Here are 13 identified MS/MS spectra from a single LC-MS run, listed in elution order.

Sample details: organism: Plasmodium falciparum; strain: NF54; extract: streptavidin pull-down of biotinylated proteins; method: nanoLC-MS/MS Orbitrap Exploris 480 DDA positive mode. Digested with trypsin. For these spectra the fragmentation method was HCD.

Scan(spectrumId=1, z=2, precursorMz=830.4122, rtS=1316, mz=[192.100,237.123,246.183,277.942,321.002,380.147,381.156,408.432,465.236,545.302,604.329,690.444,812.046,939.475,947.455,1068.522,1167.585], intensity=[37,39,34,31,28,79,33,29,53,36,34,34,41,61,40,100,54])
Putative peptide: YTDLVEYKSEGEVK, probability 90%
Modified residues: none
Fragment matches: [(1068.522, "y9"), (380.147, "b3"), (939.475, "y8"), (1167.585, "y10"), (237.123, "a2"), (246.183, "y2")]

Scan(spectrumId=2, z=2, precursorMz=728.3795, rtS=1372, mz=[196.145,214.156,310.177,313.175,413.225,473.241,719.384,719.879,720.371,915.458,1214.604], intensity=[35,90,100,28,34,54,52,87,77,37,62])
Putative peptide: QIGDKLNDVYYK, probability 90%
Modified residues: none
Fragment matches: [(310.177, "y2"), (214.156, "a2"), (719.879, "parent-H2O 2+ M+1"), (1214.604, "y10"), (473.241, "y3"), (719.384, "parent-H2O 2+")]

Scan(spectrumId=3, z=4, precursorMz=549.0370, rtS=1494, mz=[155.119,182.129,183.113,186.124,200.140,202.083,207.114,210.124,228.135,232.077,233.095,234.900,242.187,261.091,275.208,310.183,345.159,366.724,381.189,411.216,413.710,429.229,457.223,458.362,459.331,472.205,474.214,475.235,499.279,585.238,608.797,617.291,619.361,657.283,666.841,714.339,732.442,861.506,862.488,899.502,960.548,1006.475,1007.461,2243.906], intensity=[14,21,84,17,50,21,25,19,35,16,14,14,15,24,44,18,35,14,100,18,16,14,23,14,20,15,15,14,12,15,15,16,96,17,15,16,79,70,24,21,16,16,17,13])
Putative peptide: QVMEDKLSTSNVEIC(+57.02)AIKK, probability 90%
Modified residues: carbamidomethylation on C15
Fragment matches: [(619.361, "y5"), (732.442, "y6"), (200.140, "a2"), (275.208, "y2"), (228.135, "b2"), (345.159, "internal-IC(+57.02)A"), (261.091, "internal-ME"), (457.223, "b8-H2O 2+"), (202.083, "internal-SN"), (459.331, "y4"), (210.124, "b2-H2O"), (310.183, "y5 2+"), (617.291, "b11 2+"), (960.548, "y8"), (232.077, "internal-C(+57.02)A"), (413.710, "b7-H2O 2+"), (242.187, "internal-KL"), (585.238, "b5-H2O"), (666.841, "y12-NH3 2+"), (233.095, "internal-ME-CO"), (366.724, "y6 2+")]

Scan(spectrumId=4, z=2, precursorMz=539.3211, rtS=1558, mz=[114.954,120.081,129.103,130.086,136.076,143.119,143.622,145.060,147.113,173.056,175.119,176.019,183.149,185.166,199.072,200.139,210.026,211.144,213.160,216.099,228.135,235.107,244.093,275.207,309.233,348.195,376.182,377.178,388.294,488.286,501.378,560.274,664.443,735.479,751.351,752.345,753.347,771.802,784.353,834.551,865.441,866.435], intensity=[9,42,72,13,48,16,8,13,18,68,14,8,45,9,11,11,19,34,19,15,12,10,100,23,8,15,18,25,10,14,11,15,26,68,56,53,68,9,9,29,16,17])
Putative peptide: DGAVAYLLKK, probability 99%
Modified residues: none
Fragment matches: [(244.093, "b3"), (129.103, "y1-H2O"), (735.479, "y6"), (173.056, "b2"), (136.076, "Y immonium"), (834.551, "y7"), (664.443, "y5"), (275.207, "y2"), (147.113, "y1"), (348.195, "internal-AYL"), (216.099, "a3"), (145.060, "a2"), (130.086, "y1-NH3"), (228.135, "internal-GAV"), (501.378, "y4"), (388.294, "y3"), (235.107, "internal-AY")]

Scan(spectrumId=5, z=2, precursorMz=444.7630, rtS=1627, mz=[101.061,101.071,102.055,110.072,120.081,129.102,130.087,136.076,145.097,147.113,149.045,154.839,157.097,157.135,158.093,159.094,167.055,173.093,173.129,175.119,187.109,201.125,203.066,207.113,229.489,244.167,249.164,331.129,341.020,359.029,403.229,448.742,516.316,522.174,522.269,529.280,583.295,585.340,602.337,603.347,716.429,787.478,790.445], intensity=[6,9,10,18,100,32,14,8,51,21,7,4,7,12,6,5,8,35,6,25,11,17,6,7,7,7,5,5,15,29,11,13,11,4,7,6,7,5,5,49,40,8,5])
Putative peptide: TALSLIDR, probability 99%
Modified residues: none
Fragment matches: [(145.097, "a2"), (603.347, "y5"), (716.429, "y6"), (173.093, "b2"), (175.119, "y1"), (403.229, "y3"), (516.316, "y4"), (787.478, "y7"), (158.093, "y1-NH3"), (585.340, "y5-H2O")]

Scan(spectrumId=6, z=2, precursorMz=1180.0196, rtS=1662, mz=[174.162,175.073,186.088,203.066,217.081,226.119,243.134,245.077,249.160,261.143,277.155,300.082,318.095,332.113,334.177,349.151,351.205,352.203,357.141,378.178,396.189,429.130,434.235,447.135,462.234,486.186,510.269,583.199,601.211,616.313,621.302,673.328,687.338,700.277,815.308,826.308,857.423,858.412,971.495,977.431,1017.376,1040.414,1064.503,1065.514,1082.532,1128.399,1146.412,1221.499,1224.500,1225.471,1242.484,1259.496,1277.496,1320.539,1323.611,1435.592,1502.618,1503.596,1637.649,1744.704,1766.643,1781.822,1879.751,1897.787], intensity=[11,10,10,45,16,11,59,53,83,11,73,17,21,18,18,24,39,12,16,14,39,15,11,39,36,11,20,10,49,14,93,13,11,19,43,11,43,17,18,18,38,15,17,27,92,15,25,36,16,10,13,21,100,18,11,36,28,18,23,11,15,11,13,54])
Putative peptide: LYGQPGGPSPQPSGDEDVDSDEL, probability 90%
Modified residues: none
Fragment matches: [(1277.496, "y12"), (1082.532, "b11"), (249.160, "a2"), (277.155, "b2"), (243.134, "y2-H2O"), (1897.787, "y19"), (245.077, "internal-DE"), (601.211, "internal-PSGDED"), (203.066, "internal-DS"), (857.423, "b9"), (447.135, "internal-DSDE"), (396.189, "internal-PGGPS"), (462.234, "b4"), (1502.618, "y14"), (1065.514, "b11-NH3"), (349.151, "internal-YGQ"), (318.095, "internal-DSD"), (1259.496, "y12-H2O"), (334.177, "b3"), (300.082, "internal-DSD-H2O"), (1064.503, "b11-H2O"), (217.081, "internal-DE-CO"), (357.141, "internal-PSGD"), (616.313, "b6"), (1879.751, "y19-H2O"), (673.328, "b7"), (486.186, "internal-PSGDE"), (1323.611, "b14"), (1781.822, "b18"), (261.143, "y2"), (226.119, "internal-QP"), (186.088, "internal-GQ"), (175.073, "internal-DS-CO")]

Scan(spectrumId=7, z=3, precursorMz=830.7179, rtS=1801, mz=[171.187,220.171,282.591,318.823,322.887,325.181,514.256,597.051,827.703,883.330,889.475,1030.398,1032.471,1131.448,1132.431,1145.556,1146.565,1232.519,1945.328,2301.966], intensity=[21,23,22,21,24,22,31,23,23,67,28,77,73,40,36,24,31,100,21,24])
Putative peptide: LKESQNTC(+57.02)ALLTTFNEC(+57.02)DMSK, probability 90%
Modified residues: carbamidomethylation on C8 and carbamidomethylation on C17
Fragment matches: [(1030.398, "y8"), (1032.471, "b9"), (883.330, "y7"), (1131.448, "y9"), (1146.565, "b10 M+1"), (1145.556, "b10")]

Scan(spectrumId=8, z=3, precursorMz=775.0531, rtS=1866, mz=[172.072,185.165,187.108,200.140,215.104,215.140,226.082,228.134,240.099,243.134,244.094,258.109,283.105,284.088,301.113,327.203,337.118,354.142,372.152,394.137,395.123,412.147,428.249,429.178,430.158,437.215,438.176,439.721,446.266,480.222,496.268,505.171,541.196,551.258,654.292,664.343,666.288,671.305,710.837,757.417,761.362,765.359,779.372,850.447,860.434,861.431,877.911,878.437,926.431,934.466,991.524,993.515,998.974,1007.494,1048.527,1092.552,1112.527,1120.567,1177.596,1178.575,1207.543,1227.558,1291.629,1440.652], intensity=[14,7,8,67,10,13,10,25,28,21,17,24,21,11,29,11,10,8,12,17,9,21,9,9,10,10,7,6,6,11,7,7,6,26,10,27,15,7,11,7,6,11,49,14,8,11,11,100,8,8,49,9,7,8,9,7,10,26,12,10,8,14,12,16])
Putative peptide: NIVEINSINVDSVC(+57.02)STMGSRK, probability 90%
Modified residues: carbamidomethylation on C14
Fragment matches: [(200.140, "a2"), (228.134, "b2"), (1440.652, "y13"), (1227.558, "y11"), (327.203, "b3"), (877.911, "y16 2+"), (1112.527, "y10"), (1048.527, "y19 2+"), (926.431, "y8"), (1007.494, "y9-H2O"), (934.466, "y17 2+"), (998.974, "y18 2+")]

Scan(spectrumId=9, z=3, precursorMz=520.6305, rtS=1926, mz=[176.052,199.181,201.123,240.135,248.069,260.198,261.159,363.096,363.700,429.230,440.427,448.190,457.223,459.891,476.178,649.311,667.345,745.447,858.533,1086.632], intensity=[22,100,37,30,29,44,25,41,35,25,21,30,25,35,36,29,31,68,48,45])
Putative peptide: LLSC(+57.02)DLIEVEKLK, probability 90%
Modified residues: carbamidomethylation on C4
Fragment matches: [(199.181, "a2"), (745.447, "y6"), (858.533, "y7"), (1086.632, "y9"), (260.198, "y2"), (363.096, "internal-SC(+57.02)D"), (201.123, "internal-LS"), (667.345, "y11 2+"), (248.069, "internal-SC(+57.02)")]

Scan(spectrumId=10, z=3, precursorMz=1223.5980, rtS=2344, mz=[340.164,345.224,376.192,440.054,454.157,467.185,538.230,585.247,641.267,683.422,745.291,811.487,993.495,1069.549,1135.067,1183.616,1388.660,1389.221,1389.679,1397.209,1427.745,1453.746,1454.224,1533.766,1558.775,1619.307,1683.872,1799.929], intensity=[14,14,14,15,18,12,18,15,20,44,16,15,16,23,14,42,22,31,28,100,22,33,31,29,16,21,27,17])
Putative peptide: ESDTGLC(+57.02)LPNQWDLQLDKQMLNEEQPLQVAR, probability 90%
Modified residues: carbamidomethylation on C7
Fragment matches: [(1397.209, "y23 2+"), (683.422, "y6"), (1183.616, "y10"), (1453.746, "y24 2+"), (1533.766, "y25 2+"), (1683.872, "y14"), (1069.549, "y9"), (1427.745, "y12"), (641.267, "internal-PNQWD"), (745.291, "b7-H2O"), (585.247, "b6-H2O"), (811.487, "y7"), (340.164, "internal-PNQ"), (345.224, "y3")]

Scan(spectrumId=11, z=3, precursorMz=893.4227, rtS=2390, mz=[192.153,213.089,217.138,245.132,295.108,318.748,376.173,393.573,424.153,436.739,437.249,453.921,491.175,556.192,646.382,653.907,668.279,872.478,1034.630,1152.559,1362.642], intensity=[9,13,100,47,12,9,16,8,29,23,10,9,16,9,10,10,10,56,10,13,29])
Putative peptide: MIMYEMIKEFPDYDPEVDTLAK, probability 90%
Modified residues: none
Fragment matches: [(217.138, "a2"), (872.478, "y8"), (245.132, "b2"), (1362.642, "y12"), (424.153, "internal-MYE"), (436.739, "y8 2+"), (376.173, "b3"), (491.175, "internal-PDYD"), (213.089, "internal-PD"), (646.382, "y6"), (668.279, "b5")]

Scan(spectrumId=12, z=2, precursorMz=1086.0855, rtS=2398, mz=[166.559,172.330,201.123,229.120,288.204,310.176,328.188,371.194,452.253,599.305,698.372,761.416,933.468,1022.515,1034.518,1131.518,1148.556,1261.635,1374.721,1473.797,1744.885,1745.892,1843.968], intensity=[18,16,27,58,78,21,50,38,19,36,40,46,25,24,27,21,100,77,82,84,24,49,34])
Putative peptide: EVVVGDVVLINTGDSISADLR, probability 99%
Modified residues: none
Fragment matches: [(1148.556, "y11"), (1473.797, "y14"), (1374.721, "y13"), (288.204, "y2"), (1261.635, "y12"), (229.120, "b2"), (328.188, "b3"), (1745.892, "y17 M+1"), (761.416, "y7"), (698.372, "b7"), (371.194, "internal-VVGD"), (599.305, "b6"), (1843.968, "y18"), (201.123, "a2"), (1034.518, "y10"), (933.468, "y9"), (1744.885, "y17"), (1131.518, "y11-NH3"), (310.176, "b3-H2O")]

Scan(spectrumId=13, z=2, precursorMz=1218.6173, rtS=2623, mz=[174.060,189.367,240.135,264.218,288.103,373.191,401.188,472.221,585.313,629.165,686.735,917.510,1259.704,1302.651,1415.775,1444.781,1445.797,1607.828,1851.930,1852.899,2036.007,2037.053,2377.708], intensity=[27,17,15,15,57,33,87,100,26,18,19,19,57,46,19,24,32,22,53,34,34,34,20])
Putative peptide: (+42.01)-MNIAIDEYGQPFVILREEEK, probability 90%
Modified residues: acetylation on the N-terminus
Fragment matches: [(472.221, "b4"), (401.188, "b3"), (288.103, "b2"), (1259.704, "y10"), (1851.930, "y15"), (2036.007, "y17"), (373.191, "a3"), (174.060, "b1"), (585.313, "b5"), (1444.781, "y12"), (1607.828, "y13")]